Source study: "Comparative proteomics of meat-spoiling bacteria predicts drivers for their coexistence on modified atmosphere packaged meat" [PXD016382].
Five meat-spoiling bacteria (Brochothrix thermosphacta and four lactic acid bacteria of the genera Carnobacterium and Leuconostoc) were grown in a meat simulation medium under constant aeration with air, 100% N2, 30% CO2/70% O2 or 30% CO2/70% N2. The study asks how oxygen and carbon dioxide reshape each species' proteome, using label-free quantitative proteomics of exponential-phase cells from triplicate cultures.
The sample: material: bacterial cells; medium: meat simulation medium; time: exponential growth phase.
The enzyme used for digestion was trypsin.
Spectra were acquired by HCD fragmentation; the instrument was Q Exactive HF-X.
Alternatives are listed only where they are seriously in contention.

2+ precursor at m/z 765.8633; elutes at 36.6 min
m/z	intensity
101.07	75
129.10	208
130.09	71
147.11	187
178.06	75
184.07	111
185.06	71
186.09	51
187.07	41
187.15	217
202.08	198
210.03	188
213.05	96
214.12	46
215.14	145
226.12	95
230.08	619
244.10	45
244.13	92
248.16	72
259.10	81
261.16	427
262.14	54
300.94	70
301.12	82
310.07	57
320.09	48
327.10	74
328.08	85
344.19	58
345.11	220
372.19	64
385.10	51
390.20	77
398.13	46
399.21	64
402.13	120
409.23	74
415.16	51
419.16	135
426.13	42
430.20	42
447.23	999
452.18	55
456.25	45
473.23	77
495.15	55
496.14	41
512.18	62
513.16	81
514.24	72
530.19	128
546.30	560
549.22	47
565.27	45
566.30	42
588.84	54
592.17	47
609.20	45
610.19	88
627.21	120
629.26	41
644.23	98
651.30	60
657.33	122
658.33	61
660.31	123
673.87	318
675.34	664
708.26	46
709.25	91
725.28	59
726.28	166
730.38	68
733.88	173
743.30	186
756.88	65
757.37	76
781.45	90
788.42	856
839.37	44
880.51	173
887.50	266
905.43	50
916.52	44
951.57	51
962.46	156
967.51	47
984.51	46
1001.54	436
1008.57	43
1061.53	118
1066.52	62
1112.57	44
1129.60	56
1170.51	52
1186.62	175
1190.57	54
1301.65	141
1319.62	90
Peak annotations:
147.11	y1 +K
261.16	y2 +N
390.20	y3 +E
447.23	y4 +G
546.30	y5 +V
675.34	y6 +E
788.42	y7 +I
887.50	y8 +V
1001.54	y9 +N
1129.60	y10 +Q
1186.62	y11 +G
1301.65	y12 +D
230.08	b2 +ND
345.11	b3 +D
402.13	b4 +G
530.19	b5 +Q
644.23	b6 +N
743.30	b7 +V
129.10	y1-H2O
130.09	y1-NH3
244.13	y2-NH3
372.19	y3-H2O
430.20	y4-NH3
657.33	y6-H2O
984.51	y9-NH3
1112.57	y10-NH3
213.05	b2-NH3
327.10	b3-H2O
328.08	b3-NH3
385.10	b4-NH3
512.18	b5-H2O
513.16	b5-NH3
627.21	b6-NH3
726.28	b7-NH3
839.37	b8-NH3
202.08	a2
186.09	internal GQ
187.07	internal GE
214.12	internal NV
244.10	internal EN
301.12	internal DGQ
399.21	internal GQNV
415.16	internal DGQN
456.25	internal NVIE
101.07	immonium Q
Top hit: NDDGQNVIEVGENK
ID confidence: confident, 99%
Modifications: none
Backbone bonds with an ion: 12 of 13
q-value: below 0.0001
Observed mass: 1529.712 Da
Order not fixed by the main ion series: N1-D2